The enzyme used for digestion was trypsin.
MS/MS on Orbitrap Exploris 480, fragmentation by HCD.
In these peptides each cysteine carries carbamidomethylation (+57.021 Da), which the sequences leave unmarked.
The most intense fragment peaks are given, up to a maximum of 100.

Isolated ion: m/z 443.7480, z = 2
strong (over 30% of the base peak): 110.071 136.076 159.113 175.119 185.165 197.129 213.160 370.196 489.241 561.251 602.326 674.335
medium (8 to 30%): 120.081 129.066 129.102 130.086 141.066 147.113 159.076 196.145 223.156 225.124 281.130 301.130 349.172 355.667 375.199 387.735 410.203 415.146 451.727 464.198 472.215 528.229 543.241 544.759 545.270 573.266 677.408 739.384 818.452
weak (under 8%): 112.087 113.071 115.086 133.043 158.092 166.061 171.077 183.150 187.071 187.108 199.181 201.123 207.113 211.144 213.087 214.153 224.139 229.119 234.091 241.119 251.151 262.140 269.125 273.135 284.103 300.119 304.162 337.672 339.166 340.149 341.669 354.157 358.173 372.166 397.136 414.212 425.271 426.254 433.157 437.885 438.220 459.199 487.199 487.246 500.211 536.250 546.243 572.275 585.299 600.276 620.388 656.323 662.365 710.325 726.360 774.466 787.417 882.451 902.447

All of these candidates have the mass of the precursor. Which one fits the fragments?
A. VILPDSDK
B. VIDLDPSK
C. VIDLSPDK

The answer is A. Tally of matched b and y ions: 10 for A, 5 for B and 6 for C.

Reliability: 0.99
Fragment assignments: 185.17 a2 | 561.25 y5 | 674.34 y6 | 213.16 b2 | 349.17 y3 | 147.11 y1 | 415.15 PDSD internal | 129.10 y1-H2O | 464.20 y4 | 543.24 y5-H2O | 130.09 y1-NH3 | 281.13 y5^2 | 787.42 y7 | 656.32 y6-H2O | 262.14 y2 | 300.12 PDS internal | 337.67 y6^2
Likely also present: QLDAYHINAER (3+), giving 175.12 y1 | 304.16 y2 | 375.20 y3 | 489.24 y4 | 602.33 y5 | 739.38 y6 | 902.45 y7